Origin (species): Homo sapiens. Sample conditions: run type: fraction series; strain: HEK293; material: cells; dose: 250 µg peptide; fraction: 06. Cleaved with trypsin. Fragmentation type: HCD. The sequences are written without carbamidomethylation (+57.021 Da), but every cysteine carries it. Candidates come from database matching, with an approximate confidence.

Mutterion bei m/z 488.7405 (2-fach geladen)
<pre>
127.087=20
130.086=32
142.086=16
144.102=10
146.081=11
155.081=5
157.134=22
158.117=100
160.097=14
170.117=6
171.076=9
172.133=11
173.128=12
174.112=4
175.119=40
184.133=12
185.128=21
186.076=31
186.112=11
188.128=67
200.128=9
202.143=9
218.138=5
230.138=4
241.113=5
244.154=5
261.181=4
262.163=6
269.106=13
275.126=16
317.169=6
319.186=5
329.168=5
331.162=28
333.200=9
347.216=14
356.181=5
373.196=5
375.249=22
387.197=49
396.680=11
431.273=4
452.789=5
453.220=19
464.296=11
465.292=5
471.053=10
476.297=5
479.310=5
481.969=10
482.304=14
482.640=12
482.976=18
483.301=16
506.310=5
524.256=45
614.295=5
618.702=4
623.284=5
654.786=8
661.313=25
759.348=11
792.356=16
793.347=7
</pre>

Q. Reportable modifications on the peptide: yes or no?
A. None to report.

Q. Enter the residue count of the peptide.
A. A total of 8 residues.

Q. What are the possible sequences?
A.
  ALMHHPDR (98%)

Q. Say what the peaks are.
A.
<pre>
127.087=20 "none"
130.086=32 "none"
142.086=16 "none"
144.102=10 "none"
146.081=11 "none"
155.081=5 "none"
157.134=22 "a2"
158.117=100 "none"
160.097=14 "none"
170.117=6 "none"
171.076=9 "none"
172.133=11 "none"
173.128=12 "none"
174.112=4 "none"
175.119=40 "y1"
184.133=12 "none"
185.128=21 "b2"
186.076=31 "none"
186.112=11 "none"
188.128=67 "none"
200.128=9 "none"
202.143=9 "none"
218.138=5 "none"
230.138=4 "none"
241.113=5 "none"
244.154=5 "none"
261.181=4 "none"
262.163=6 "none"
269.106=13 "none"
275.126=16 "none"
317.169=6 "none"
319.186=5 "none"
329.168=5 "none"
331.162=28 "y5^2+"
333.200=9 "none"
347.216=14 "none"
356.181=5 "none"
373.196=5 "none"
375.249=22 "none"
387.197=49 "y3"
396.680=11 "y6^2+"
431.273=4 "none"
452.789=5 "none"
453.220=19 "none"
464.296=11 "none"
465.292=5 "none"
471.053=10 "none"
476.297=5 "none"
479.310=5 "none"
481.969=10 "none"
482.304=14 "none"
482.640=12 "none"
482.976=18 "none"
483.301=16 "none"
506.310=5 "none"
524.256=45 "y4"
614.295=5 "none"
618.702=4 "none"
623.284=5 "none"
654.786=8 "none"
661.313=25 "y5"
759.348=11 "none"
792.356=16 "y6"
793.347=7 "none"
</pre>

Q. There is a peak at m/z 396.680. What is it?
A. The peak at m/z 396.680 is assigned to y6^2+, which represents the last 6 residues (MHHPDR), charge 2+.

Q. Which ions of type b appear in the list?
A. b2.